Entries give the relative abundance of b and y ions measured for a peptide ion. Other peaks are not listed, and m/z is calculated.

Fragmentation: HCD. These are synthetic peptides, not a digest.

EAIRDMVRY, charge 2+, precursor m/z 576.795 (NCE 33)
568.291=100% = y4|486.258=75% = b8++|512.274=46% = y8++
585.299=42% = b5|182.081=35% = y1|683.318=30% = y5
815.408=29% = b7|716.340=18% = b6|338.182=11% = y2
201.087=9% = b2|470.272=7% = b4|437.251=6% = y3
476.755=5% = y7++

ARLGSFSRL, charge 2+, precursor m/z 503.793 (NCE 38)
666.357=100% = y6|779.441=62% = y7|438.246=33% = b8++
632.352=29% = b6|228.146=24% = b2|485.283=19% = b5
719.383=19% = b7|132.102=10% = y1|609.336=10% = y5
468.275=5% = y8++|522.303=5% = y4

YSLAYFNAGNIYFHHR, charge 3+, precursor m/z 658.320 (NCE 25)
769.868=100% = y12++|805.387=99% = y13++|861.929=61% = y14++
688.336=57% = y11++|905.445=41% = y15++|614.802=23% = y10++
251.103=20% = b2|759.369=12% = y5|312.178=8% = y2
435.224=8% = b4|1043.517=8% = y8|364.187=7% = b3
596.305=6% = y4|449.237=5% = y3|522.262=5% = y8++
557.781=5% = y9++|175.119=4% = y1|872.453=3% = y6
1114.554=3% = y9|1228.597=3% = y10|598.287=1% = b5
986.495=1% = y7

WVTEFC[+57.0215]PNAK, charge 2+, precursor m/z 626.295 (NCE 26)
966.435=100% = y8|286.155=27% = b2|736.345=22% = y6
429.246=18% = y4|865.387=15% = y7|589.276=12% = y5
1065.503=10% = y9|387.203=5% = b3|483.721=3% = y8++
147.113=2% = y1|516.245=2% = b4|218.150=1% = y2

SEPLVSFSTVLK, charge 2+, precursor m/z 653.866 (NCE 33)
880.514=100% = y8|545.829=90% = y10++|781.445=82% = y7
1090.651=40% = y10|217.082=32% = b2|993.598=28% = y9
147.113=20% = y1|694.413=20% = y6|260.197=17% = y2
547.345=13% = y5|314.135=10% = b3|359.265=7% = y3
460.313=7% = y4|427.219=6% = b4|526.287=5% = b5